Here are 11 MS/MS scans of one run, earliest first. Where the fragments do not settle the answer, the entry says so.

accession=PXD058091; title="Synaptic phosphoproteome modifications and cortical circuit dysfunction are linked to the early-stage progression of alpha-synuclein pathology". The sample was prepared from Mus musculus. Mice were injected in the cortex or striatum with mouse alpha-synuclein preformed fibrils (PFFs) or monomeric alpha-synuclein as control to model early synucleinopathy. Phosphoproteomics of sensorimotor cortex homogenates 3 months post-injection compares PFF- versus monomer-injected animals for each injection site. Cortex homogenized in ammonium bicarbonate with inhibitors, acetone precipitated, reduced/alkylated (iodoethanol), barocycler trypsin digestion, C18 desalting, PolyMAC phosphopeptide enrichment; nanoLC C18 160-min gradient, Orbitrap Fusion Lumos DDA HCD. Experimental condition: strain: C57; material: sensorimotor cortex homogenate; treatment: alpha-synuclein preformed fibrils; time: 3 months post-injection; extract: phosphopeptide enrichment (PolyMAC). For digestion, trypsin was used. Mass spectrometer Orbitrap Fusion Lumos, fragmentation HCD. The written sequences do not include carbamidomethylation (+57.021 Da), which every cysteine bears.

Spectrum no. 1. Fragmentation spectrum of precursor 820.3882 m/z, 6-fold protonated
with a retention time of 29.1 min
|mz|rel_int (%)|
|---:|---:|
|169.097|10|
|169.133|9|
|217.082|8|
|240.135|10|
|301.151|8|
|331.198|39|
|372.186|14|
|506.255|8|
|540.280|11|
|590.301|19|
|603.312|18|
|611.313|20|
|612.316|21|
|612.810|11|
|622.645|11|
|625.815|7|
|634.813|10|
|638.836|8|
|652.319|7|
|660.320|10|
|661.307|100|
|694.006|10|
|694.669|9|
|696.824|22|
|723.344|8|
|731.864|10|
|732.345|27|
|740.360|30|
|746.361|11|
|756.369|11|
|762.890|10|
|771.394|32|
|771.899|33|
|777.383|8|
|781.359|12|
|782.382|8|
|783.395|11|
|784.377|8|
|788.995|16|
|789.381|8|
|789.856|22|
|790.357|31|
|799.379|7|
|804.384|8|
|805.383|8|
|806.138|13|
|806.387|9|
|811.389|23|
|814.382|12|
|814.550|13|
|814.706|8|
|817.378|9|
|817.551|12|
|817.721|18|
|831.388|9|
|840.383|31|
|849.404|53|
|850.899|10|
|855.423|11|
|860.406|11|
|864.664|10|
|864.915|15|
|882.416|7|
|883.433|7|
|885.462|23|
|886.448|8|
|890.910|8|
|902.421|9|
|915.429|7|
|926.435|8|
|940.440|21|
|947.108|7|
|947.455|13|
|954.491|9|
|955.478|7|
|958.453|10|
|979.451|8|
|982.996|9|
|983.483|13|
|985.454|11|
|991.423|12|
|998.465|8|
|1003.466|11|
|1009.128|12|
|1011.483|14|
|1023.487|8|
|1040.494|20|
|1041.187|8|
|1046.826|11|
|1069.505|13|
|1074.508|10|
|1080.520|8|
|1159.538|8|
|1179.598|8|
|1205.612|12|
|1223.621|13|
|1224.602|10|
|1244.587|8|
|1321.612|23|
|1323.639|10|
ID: no confident match

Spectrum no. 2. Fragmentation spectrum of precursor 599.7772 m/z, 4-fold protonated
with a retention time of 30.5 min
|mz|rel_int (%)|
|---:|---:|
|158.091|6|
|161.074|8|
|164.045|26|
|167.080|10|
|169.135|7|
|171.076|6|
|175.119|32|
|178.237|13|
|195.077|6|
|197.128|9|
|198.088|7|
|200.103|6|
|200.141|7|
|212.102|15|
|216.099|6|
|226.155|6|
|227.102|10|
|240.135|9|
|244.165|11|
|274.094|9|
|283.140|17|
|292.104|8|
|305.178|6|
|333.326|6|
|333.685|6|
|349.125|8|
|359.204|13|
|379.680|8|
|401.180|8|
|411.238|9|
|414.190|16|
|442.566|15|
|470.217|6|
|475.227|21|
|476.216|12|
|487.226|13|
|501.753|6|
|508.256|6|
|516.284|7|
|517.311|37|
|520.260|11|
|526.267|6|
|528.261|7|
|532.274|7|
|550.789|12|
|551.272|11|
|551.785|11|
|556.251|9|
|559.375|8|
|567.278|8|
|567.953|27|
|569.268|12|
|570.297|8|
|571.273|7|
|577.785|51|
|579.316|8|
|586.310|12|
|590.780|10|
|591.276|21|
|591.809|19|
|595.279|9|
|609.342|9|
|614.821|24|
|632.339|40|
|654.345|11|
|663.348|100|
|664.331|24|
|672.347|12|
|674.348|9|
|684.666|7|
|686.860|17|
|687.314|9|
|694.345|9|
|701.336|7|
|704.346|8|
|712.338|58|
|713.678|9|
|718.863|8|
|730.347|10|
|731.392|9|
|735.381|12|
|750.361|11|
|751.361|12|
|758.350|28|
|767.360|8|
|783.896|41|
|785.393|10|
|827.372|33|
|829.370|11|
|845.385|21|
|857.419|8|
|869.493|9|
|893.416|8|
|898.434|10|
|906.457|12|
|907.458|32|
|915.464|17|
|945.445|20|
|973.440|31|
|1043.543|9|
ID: GMMRPNASQPGGAKDS(ph)VN(deam)GTLAR
Estimated probability: 75%
Explained peaks: y1-NH3 (158.091), a2 (161.074), y1 (175.119), internal PNA (283.140), b7++ (379.680), internal NASQ (401.180), internal PGGAK (411.238), b8-H2O++ (414.190), y14+++ (475.227), b4 (476.216), b9++ (487.226), y5 (517.311), internal PGGAKD (526.267), b5-NH3 (556.251), y10++ (571.273), y12-H3PO4++ (586.310), parent-H2O++++ (595.279), y13-H3PO4++ (614.821), y6 (632.339), y14-H3PO4++ (663.348), b6 (687.314), y14++ (712.338), b7 (758.350), y15-H2O++ (767.360), b8-H2O (827.372), b8 (845.385), y9-H3PO4 (915.464), a9 (945.445), b9 (973.440), y10-H3PO4 (1043.543)

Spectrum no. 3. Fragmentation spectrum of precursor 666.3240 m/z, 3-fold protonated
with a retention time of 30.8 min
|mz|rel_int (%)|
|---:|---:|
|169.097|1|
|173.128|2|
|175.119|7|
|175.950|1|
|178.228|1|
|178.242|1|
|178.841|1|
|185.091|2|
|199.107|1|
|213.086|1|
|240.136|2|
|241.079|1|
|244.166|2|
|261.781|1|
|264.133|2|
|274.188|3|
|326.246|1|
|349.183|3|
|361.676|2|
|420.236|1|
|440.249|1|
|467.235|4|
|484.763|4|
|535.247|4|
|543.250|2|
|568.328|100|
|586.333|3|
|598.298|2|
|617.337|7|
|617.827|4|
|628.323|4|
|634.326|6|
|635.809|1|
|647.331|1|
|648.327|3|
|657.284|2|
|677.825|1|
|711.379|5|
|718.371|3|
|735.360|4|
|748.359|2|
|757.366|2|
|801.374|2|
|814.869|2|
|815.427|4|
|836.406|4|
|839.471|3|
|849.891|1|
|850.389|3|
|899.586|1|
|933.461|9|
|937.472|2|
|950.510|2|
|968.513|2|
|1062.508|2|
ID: DPASRHAGNLTLHANS(ph)VR picked at isotope +1
Estimated probability: 40%
Other candidates: DPASRHAGNLT(ph)LHANSVR picked at isotope +1, probability 35%
Same sequence; the site is what is uncertain.
Explained peaks (first sequence): y1 (175.119), a2 (185.091), b2 (213.086), b5++ (264.133), y2 (274.188), y8-H3PO4++ (440.249), y12-H3PO4++ (617.827), b7 (735.360)

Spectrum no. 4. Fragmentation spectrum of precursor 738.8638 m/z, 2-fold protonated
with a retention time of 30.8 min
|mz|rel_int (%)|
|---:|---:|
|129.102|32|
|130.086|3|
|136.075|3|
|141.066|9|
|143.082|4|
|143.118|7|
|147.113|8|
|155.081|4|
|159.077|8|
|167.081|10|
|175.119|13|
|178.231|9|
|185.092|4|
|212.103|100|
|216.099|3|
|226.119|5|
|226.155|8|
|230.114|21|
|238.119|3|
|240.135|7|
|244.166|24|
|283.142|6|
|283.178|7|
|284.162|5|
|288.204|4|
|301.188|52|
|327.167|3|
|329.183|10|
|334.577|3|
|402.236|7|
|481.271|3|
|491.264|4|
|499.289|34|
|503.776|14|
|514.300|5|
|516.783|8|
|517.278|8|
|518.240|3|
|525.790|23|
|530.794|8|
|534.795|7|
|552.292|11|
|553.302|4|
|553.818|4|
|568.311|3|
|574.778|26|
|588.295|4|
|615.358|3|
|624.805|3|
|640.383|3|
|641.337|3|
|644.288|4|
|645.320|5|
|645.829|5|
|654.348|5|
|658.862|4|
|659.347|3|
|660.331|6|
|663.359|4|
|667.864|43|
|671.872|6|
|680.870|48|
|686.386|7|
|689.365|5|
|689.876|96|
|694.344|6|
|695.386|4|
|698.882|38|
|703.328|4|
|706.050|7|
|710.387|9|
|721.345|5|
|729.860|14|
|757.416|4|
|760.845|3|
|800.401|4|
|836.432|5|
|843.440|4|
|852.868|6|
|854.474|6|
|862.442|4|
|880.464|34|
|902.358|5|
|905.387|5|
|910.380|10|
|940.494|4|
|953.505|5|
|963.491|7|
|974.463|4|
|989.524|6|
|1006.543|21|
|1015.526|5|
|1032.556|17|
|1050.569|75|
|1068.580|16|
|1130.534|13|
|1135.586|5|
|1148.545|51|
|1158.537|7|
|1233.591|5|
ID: GTAVPQRTS(ph)PTGPK
Estimated probability: 85%
Other candidates: GTAVPQRT(ph)SPTGPK, probability 15%
Same sequence; the site is what is uncertain.
Monoisotopic mass: 1475.7134 Da
Precursor mass error: -0.2 ppm
Explained intensity: 56%
Organism: Mus musculus
Order not shown by the fragments: G1-T2, P5-S9
Explained peaks (first sequence): y1-H2O (129.102), y1-NH3 (130.086), b2-H2O (141.066), y1 (147.113), internal GP (155.081), b2 (159.077), b3-H2O (212.103), internal PQ (226.119), y2-H2O (226.155), b3 (230.114), y2 (244.166), y3-H2O (283.178), y3-NH3 (284.162), y3 (301.188), b4 (329.183), y4 (402.236), y5 (499.289), y10-H3PO4++ (525.790), y6-H3PO4 (568.311), y10++ (574.778), parent-H3PO4++ (689.876), parent-H2O++ (729.860), b9-H3PO4 (880.464), y10-H3PO4 (1050.569), y10-H2O (1130.534), b12-H3PO4 (1135.586), y10 (1148.545), b11-H2O (1158.537)

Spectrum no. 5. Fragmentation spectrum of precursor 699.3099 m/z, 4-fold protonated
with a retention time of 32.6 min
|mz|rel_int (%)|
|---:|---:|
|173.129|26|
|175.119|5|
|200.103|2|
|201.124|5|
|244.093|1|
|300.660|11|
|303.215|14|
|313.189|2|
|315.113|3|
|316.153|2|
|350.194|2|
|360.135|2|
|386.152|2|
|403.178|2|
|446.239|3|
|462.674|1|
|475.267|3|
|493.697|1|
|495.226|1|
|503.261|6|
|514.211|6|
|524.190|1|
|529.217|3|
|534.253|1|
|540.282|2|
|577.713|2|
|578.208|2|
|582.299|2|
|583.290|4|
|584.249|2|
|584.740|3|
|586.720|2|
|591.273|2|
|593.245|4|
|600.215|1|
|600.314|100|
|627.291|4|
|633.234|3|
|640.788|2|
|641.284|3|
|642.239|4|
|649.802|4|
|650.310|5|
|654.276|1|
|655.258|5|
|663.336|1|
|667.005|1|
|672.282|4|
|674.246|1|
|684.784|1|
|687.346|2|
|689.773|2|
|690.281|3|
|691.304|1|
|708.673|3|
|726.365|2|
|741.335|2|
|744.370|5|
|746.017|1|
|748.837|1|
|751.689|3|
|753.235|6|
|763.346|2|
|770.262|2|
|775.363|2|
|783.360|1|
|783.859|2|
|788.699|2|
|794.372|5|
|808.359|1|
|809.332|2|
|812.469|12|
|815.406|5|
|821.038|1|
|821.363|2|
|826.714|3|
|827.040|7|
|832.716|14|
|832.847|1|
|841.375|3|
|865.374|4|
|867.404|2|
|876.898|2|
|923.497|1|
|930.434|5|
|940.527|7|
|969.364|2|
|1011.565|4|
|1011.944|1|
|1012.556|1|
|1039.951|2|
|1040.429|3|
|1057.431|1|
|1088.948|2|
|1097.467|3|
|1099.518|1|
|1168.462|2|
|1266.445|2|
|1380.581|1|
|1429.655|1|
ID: QSQTKSSRM(ox)ETVSNAS(ph)SSSNPSSPGR picked at isotope +1
Estimated probability: 10%
Other candidates: QSQTKSSRM(ox)ETVSNASSS(ph)SNPSSPGR picked at isotope +1, probability 10%; QSQTKSSRM(ox)ETVSNASS(ph)SSNPSSPGR picked at isotope +1, probability 10%; QSQTKSSRM(ox)ETVSNASSSS(ph)NPSSPGR picked at isotope +1, probability 10%
Same sequence; the site is what is uncertain.
Explained peaks (first sequence): y1 (175.119), y4-NH3++ (200.103), y6++ (300.660), y5 (503.261), y6-H2O (582.299), y6-NH3 (583.290), y6 (600.314), y13-H2O++ (655.258), b19++ (1040.429), b20-NH3++ (1088.948), b20++ (1097.467)

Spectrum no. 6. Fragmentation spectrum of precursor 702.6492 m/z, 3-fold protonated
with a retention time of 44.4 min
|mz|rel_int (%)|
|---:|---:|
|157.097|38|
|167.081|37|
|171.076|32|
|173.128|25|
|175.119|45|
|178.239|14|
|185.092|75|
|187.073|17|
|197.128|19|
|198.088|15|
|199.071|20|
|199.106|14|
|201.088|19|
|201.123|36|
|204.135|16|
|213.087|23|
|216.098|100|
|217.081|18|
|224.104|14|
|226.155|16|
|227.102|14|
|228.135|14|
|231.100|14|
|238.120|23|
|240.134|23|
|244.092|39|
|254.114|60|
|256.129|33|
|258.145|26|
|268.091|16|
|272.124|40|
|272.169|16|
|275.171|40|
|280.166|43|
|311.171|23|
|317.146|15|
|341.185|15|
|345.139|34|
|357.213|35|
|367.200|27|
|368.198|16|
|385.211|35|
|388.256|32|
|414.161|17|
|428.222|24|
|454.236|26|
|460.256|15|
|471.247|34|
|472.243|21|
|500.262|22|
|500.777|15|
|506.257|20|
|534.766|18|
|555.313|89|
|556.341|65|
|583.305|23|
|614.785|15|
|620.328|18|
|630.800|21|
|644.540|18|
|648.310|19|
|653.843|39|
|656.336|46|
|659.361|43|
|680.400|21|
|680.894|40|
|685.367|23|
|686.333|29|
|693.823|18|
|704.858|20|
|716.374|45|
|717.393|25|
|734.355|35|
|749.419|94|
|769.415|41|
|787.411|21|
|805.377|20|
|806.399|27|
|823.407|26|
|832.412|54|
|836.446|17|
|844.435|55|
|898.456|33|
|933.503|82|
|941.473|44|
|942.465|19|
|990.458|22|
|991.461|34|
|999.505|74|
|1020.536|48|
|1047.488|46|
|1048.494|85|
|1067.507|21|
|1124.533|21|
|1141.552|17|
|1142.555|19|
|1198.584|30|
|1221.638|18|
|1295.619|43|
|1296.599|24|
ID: SGAEPSALGGGGGS(ph)PGACPALGAK
Estimated probability: 80%
Other candidates: SGAEPS(ph)ALGGGGGSPGACPALGAK, probability 20%
Same sequence; the site is what is uncertain.
Organism: Mus musculus
Explained peaks (first sequence): b3-H2O (198.088), y2-NH3 (201.123), b3 (216.098), internal LGG (228.135), internal PSA-H2O (238.120), internal PSA (256.129), y3-NH3 (258.145), y3 (275.171), a4 (317.146), b4 (345.139), y4 (388.256), y10++ (471.247), y6 (556.341), y16-H3PO4++ (648.310), y17-H3PO4++ (704.858), y7 (716.374), y8 (787.411), y20-H3PO4++ (832.412), y9 (844.435), y16-H3PO4 (1295.619)

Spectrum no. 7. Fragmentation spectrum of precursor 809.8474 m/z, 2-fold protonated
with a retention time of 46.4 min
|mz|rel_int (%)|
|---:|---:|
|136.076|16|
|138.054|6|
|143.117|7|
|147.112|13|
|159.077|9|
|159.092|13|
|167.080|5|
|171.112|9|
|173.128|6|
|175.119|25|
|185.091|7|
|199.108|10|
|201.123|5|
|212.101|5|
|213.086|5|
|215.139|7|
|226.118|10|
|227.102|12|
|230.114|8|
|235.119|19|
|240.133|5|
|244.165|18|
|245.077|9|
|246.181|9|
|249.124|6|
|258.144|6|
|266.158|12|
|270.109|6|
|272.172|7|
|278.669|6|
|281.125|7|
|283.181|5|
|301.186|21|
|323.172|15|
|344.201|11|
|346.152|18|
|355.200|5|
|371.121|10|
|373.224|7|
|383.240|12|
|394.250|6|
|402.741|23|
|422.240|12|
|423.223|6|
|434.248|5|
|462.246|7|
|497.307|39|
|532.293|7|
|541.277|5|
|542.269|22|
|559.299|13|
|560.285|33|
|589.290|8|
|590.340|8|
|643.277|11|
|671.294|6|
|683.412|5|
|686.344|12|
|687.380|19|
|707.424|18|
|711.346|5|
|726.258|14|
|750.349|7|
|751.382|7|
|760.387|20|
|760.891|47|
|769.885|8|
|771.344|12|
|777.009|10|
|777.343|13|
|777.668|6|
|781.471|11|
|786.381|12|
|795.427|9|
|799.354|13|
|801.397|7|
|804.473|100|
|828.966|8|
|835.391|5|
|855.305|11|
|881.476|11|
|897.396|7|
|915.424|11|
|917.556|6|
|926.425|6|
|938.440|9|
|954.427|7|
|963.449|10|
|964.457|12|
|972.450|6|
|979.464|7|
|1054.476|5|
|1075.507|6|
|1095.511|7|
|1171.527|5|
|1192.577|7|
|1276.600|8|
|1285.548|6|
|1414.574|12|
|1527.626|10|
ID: SAAES(ph)IS(ph)ESVPVGPK picked at isotope +1
Estimated probability: 80%
Other candidates: SAAES(ph)ISES(ph)VPVGPK picked at isotope +1, probability 5%
Same sequence; the site is what is uncertain.
Organism: Mus musculus
Explained peaks (first sequence): y1 (147.112), b2 (159.077), b3-H2O (212.101), b3 (230.114), y2 (244.165), y3 (301.186), y5 (497.307), y7 (683.412), y8-NH3 (795.427), y9-H3PO4 (881.476), y9 (979.464), y10-NH3 (1075.507)

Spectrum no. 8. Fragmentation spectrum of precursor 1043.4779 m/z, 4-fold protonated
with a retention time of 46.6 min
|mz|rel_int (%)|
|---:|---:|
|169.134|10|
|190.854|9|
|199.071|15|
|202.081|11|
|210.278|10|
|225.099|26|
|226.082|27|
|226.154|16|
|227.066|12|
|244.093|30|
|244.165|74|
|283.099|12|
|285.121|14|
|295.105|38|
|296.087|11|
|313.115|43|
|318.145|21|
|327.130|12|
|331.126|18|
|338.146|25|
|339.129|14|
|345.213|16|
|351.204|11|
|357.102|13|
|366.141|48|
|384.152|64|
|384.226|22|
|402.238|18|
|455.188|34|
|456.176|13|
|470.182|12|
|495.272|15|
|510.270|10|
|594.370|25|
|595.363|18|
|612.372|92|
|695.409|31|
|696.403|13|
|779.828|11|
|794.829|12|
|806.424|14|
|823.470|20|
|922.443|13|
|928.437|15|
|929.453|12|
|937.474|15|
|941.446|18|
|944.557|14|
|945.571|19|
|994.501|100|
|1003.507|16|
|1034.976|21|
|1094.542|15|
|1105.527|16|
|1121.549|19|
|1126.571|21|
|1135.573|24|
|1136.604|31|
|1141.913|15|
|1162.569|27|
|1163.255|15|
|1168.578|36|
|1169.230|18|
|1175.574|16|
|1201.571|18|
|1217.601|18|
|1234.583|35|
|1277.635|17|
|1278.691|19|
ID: ENSAAPS(ph)PGRPQSAS(ph)PAKEEQKSETLVNAQQT(ph)PLGTPK
Estimated probability: 10%
Other candidates: ENSAAPS(ph)PGRPQSASPAKEEQKS(ph)ETLVNAQQT(ph)PLGTPK, probability 10%; ENSAAPSPGRPQSAS(ph)PAKEEQKS(ph)ETLVNAQQT(ph)PLGTPK, probability 10%; ENSAAPS(ph)PGRPQSASPAKEEQKSET(ph)LVNAQQT(ph)PLGTPK, probability 5%
Same sequence; the site is what is uncertain.
Explained peaks (first sequence): b2-H2O (226.082), y2-H2O (226.154), b2-NH3 (227.066), b2 (244.093), y2 (244.165), b3-H2O (313.115), b3 (331.126), y3 (345.213), b4-H2O (384.152), y4-H2O (384.226), y4 (402.238), b5-H2O (455.188), b5-NH3 (456.176), y6 (612.372), y7-H3PO4 (695.409), y8-H3PO4 (823.470), y17-H2O++ (937.474), y11-H3PO4 (1136.604), y11 (1234.583)

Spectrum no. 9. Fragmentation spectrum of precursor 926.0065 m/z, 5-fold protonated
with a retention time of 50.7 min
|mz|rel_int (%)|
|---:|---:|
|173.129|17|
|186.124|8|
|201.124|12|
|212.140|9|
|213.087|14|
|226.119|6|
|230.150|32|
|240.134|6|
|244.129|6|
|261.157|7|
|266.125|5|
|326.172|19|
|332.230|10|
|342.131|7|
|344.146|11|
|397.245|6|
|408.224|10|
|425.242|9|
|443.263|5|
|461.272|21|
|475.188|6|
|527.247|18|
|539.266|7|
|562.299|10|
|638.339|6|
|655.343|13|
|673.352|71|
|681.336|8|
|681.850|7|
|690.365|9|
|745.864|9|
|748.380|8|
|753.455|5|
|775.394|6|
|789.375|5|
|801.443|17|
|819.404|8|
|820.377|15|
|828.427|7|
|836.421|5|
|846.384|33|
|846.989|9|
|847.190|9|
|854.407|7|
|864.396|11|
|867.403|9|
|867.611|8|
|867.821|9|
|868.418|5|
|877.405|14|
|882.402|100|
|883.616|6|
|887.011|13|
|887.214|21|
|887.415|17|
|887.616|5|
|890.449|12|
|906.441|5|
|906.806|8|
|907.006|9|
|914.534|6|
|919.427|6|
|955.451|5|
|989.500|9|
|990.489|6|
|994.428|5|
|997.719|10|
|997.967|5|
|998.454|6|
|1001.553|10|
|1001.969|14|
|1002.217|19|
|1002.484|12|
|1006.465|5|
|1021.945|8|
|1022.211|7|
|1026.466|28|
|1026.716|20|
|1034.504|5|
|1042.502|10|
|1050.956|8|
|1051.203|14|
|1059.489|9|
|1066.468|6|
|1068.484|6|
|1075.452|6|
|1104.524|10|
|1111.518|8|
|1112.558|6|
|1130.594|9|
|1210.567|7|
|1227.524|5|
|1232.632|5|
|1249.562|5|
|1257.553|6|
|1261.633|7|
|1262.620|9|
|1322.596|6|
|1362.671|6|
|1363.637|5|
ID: VTKPDLVHQEAVDKEES(ph)YES(ph)S(ph)GEHESLTMESLKPDEGKK
Estimated probability: 25%
Other candidates: VTKPDLVHQEAVDKEES(ph)YES(ph)SGEHES(ph)LTMESLKPDEGKK, probability 10%; VTKPDLVHQEAVDKEESY(ph)ES(ph)S(ph)GEHESLTMESLKPDEGKK, probability 10%; VTKPDLVHQEAVDKEES(ph)Y(ph)ESS(ph)GEHESLTMESLKPDEGKK, probability 10%
Same sequence; the site is what is uncertain.
Explained peaks (first sequence): a2 (173.129), b2 (201.124), internal PDL (326.172), y3 (332.230), internal PDE (342.131), internal PDLV (425.242), y4-H2O (443.263), y4 (461.272), internal PDEGK (527.247), internal PDLVH (562.299), y6-H2O (655.343), y6 (673.352), y12++ (681.850), b7 (753.455), y7 (801.443), y16-NH3++ (906.441), y8 (914.534), y9 (1001.553), y19-H3PO4++ (1042.502), b18-NH3++ (1066.468), y10 (1130.594), y11 (1261.633), y12 (1362.671)

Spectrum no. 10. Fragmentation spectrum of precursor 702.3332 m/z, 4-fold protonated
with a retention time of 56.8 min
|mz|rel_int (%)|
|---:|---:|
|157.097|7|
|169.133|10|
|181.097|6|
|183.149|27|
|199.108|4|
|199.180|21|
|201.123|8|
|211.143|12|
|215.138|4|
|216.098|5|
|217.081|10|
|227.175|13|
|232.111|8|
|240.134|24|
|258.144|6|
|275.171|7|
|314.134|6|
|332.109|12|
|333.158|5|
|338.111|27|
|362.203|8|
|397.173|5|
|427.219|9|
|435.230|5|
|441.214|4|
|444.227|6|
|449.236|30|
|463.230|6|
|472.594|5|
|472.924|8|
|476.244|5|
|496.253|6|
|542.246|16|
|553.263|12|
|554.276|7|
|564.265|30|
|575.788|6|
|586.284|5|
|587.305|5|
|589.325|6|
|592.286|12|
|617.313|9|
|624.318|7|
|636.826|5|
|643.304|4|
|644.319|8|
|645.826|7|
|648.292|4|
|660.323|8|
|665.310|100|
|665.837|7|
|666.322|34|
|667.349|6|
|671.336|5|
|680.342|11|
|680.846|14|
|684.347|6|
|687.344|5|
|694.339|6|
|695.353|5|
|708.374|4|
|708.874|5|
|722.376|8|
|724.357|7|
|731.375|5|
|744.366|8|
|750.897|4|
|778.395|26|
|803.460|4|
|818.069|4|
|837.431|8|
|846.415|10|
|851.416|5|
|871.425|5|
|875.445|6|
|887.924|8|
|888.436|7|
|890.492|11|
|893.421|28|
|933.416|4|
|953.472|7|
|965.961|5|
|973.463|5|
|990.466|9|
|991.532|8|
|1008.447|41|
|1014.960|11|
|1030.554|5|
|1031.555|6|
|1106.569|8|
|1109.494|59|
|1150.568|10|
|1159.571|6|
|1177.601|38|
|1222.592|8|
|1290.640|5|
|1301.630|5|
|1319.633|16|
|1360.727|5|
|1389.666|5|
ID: VGT(ph)PTDIHSEKELPITNDITDSSQK picked at isotope +1
Estimated probability: 65%
Other candidates: VGTPTDIHSEKELPIT(ph)N(deam)DITDSSQK, probability 20%
Organism: Mus musculus
Explained peaks (first sequence): b2 (157.097), b3-H3PO4 (240.134), y2-NH3 (258.144), y2 (275.171), internal PTD (314.134), y6++ (333.158), b3 (338.111), y3 (362.203), internal PTDI (427.219), y4 (449.236), b6-H3PO4 (553.263), y5 (564.265), y6 (665.310), b13-H3PO4++ (695.353), y7 (778.395), y8 (893.421), y12-NH3 (1301.630)

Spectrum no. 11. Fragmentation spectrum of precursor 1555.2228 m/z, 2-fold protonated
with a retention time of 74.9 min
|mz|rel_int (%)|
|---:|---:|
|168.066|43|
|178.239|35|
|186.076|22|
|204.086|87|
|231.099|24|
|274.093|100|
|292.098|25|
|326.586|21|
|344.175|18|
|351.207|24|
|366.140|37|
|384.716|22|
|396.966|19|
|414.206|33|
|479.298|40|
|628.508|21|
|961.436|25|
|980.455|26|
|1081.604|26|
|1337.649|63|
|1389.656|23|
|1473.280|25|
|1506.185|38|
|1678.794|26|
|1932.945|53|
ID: TEATQGLDYVPSAGTIS(ph)PTSSLEEDKGFK picked at isotope +1
Estimated probability: 50%
Other candidates: TEATQGLDYVPSAGT(ph)ISPTSSLEEDKGFK picked at isotope +1, probability 5%
Same sequence; the site is what is uncertain.
Explained peaks (first sequence): b2 (231.099), y3 (351.207), y4 (479.298), b9-H2O (961.436), y12 (1337.649), y19-H3PO4 (1932.945)